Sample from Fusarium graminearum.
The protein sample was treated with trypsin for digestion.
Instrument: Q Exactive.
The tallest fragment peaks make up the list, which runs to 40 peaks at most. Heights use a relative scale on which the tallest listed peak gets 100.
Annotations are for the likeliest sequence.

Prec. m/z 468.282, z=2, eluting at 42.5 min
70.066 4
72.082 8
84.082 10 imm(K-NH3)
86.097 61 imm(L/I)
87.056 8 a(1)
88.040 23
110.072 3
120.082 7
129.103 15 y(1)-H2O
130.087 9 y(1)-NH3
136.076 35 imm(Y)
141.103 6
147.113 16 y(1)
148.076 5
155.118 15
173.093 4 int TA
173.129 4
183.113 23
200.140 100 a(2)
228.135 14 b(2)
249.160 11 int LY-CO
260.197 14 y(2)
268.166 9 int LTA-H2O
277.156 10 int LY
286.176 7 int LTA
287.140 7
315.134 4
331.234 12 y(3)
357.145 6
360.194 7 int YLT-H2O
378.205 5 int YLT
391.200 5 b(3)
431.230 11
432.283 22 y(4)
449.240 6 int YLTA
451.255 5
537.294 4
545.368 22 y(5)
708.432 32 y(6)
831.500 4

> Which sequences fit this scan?
- NLYLTALK 0.99

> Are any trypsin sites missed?
Missed cleavages: none.

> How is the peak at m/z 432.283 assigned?
The peak at m/z 432.283 comes from y(4), that is, the last 4 residues (TALK), charge 1+.